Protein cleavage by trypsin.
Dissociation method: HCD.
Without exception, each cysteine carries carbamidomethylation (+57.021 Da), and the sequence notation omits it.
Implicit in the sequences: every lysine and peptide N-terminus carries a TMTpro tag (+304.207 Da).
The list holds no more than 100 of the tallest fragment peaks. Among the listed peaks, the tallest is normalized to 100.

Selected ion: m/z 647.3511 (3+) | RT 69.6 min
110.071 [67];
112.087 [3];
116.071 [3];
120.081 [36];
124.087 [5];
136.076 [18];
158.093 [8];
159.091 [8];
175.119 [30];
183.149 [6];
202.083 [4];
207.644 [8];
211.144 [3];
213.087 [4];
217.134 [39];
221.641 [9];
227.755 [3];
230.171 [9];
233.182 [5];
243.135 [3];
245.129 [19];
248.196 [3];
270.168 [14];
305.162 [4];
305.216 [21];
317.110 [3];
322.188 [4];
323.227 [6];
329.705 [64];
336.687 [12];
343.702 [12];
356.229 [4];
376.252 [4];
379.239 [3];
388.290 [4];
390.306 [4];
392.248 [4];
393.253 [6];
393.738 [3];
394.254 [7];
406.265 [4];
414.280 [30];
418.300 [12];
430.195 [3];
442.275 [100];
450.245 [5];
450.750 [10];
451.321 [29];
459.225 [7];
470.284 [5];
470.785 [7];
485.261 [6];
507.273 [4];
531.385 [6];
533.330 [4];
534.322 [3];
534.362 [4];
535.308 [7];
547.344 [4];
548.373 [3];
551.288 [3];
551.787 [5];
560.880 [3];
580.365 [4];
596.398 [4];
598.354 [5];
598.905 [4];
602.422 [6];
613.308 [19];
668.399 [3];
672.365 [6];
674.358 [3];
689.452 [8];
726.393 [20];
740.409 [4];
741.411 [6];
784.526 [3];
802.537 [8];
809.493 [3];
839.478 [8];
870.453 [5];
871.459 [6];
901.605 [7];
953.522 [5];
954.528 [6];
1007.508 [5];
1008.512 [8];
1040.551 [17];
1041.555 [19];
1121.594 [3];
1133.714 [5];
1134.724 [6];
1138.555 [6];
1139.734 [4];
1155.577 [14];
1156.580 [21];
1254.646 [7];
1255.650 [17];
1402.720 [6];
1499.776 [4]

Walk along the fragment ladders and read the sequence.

In neutral form, the 3+ precursor at m/z 647.3511 has a mass of 1939.031 Da.

y series | from C-terminus | start H2O + H+ (19.018):
y1 175.119: +156.101 = R
y2 322.188: +147.069 = F
y3 450.245: +128.057 = Q
y4 613.308: +163.063 = Y
y5 726.393: +113.085 = L/I
y6 839.478: +113.085 = L/I
y7 953.522: +114.044 = N
y8 1040.551: +87.029 = S
y9 1155.577: +115.026 = D
y10 1254.646: +99.069 = V
Subtract the last y ion from the whole peptide (MH+): 685.39 = a stretch of undetermined residues

From these steps alone: (685.39 Da)VDSNLLYQFR. Mass does not tell L from I, so L stands for either.

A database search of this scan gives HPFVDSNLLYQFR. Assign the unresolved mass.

685.39 Da is [+304.2071]-HPF, whose residues add up to 685.387.
Peptide mass: 1939.028 Da (calculated).

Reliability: confident
Ion assignments: b1 442.275, immonium H 110.071, internal-PF-CO 217.134, immonium F 120.081, a1 414.280, y1 175.119, tag ion 305.216, y5 726.393, y8 M+1 1041.555, internal-PF 245.129, y4 613.308, immonium Y 136.076, y8 1040.551, y9 1155.577, b2++ 270.168, b3++ 343.702, b5++ 450.750, b1++ 221.641, y6 839.478, y1-NH3 158.093, internal-PFVD 459.225, y10 1254.646, b6-H2O++ 485.261, y9-NH3 1138.555, y3 450.245, y7 953.522, y2-NH3 305.162, y2 322.188, internal-SN 202.083, b7++ 551.288, internal-DSN 317.110, internal-DSNL 430.195, immonium R-NH3 112.087